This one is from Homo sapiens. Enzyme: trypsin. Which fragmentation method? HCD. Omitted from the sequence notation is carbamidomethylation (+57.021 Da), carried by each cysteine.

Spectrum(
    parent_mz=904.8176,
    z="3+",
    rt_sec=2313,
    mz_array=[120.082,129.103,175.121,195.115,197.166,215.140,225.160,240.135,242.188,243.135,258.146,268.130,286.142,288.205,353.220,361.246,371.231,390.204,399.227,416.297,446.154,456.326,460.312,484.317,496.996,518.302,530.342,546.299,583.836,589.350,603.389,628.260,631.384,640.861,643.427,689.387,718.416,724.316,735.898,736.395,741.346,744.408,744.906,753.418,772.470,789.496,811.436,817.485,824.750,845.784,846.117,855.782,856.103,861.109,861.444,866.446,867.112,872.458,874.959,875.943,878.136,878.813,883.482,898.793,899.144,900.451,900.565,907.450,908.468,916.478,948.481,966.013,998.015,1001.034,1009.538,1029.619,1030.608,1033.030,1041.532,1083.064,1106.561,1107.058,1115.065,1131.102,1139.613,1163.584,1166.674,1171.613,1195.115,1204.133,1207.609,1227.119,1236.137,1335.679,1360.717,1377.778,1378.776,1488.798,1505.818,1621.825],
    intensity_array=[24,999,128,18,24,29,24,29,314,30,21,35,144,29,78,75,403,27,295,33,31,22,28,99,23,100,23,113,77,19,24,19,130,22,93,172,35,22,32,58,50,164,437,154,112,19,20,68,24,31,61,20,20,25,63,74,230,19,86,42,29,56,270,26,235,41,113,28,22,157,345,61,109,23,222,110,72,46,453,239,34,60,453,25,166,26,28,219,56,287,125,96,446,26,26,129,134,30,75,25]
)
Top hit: IKELFSVM[+15.9949]QDQPNHEKELNKIR
Certainty: 0.99
Mods: oxidation on M8 | Chemical formula: C118H194N34O37S | Precursor error: +9.0 ppm | Bonds covered: 19 of 21 | From protein: Deuterosome assembly protein 1 (DEUP1, Q05D60) | Position in protein: 328-349 | Organism: Homo sapiens | Precursor neutral mass: 2711.431 Da
Fragment annotation: y1 175.121; y2 288.205; y3 416.297; y4 530.342; y5 643.427; y6 772.470; y7 900.565; y8 1029.619; y9 1166.674; y9++ 583.836; y10++ 640.861; y11 1377.778; y11++ 689.387; y12 1505.818; y12++ 753.418; y14++ 874.959; y15++ 948.481; y16++ 998.015; y17++ 1041.532; y18++ 1115.065; y19++ 1171.613; y20++ 1236.137; b2 242.188; b3 371.231; b4 484.317; b5 631.384; b6 718.416; b7 817.485; b10 1207.609; b11 1335.679; y12-NH3 1488.798; y12-H2O++ 744.408; y12-NH3++ 744.906; y14-NH3++ 866.446; y15-CH4SO++ 916.478; y16-CH4SO++ 966.013; y17-NH3++ 1033.030; y18-CH4SO++ 1083.064; y18-NH3++ 1106.561; y19-CH4SO++ 1139.613; y20-H2O++ 1227.119; b2-NH3 225.160; b3-H2O 353.220; b20-H2O++ 1204.133; a5 603.389; a7 789.496; precursor-CH4SO+++ 883.482; precursor-NH3+++ 899.144; int(EL-CO) 215.140; int(KE-H2O) 240.135; int(EL) 243.135; int(KE) 258.146; int(ELF) 390.204; int(KELF) 518.302; imm. F 120.082; y18-NH3++ iso1 1107.058; y11 iso1 1378.776